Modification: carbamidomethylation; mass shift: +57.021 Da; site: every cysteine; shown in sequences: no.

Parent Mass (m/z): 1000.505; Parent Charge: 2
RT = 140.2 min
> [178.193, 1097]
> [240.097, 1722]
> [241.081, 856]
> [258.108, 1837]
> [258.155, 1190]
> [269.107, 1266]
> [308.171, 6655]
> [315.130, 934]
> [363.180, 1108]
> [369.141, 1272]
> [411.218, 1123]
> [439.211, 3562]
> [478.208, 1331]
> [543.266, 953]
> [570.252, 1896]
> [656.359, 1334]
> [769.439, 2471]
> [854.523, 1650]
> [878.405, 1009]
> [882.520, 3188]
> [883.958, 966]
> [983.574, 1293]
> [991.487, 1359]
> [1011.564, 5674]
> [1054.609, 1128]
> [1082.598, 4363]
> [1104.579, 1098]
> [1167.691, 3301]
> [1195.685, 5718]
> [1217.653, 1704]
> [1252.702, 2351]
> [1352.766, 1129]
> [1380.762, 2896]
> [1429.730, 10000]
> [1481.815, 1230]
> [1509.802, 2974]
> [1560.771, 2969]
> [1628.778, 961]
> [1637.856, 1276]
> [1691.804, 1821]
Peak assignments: 258.155 -> b2+, 543.266 -> b5+, 656.359 -> b6+, 769.439 -> b7+, 882.520 -> b8+, 1011.564 -> b9+, 1082.598 -> b10+, 1195.685 -> b11+, 1252.702 -> b12+, 1380.762 -> b13+, 1509.802 -> b14+, 1637.856 -> b15+, 883.958 -> b16++, 1628.778 -> y16-NH3+, 854.523 -> a8+, 1054.609 -> a10+, 1167.691 -> a11+, 1352.766 -> a13+, 1481.815 -> a14+, 240.097 -> int. QE-H2O, 258.108 -> int. QE, 315.130 -> int. GQE
Candidate sequences:
  RTPMGLLLEALGQEQEAGS: firm
Molecular formula: C84H142N24O30S | Monoisotopic mass: 1999.0044 Da | Matched intensity: 54% | Backbone bonds with an ion: 13 of 18 | Protein: PRA1 family protein 2 (PRAF2, O60831) | Residues: 160-178 | Organism: Homo sapiens | Stretches of unproven order: R1-T2, P3-G5, A17-S19
Likely interfering peptide: VAHMMPDILLALTDDMGR (2+), giving 308.171 -> b3+, 363.180 -> y3+, 439.211 -> b4+, 478.208 -> y4+, 570.252 -> b5+, 878.405 -> y8+, 991.487 -> y9+, 1217.653 -> y11+, 1429.730 -> y13+, 1560.771 -> y14+, 1691.804 -> y15+

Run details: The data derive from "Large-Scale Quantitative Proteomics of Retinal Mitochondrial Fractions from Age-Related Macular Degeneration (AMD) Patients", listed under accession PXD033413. The analysed material came from Homo sapiens. Sample conditions: material: retinal pigment epithelium, organelle-enriched fraction; clinical group: early AMD (Minnesota Grading System stage 2). enzyme=trypsin. Mass spectrometer used: Orbitrap Fusion Lumos.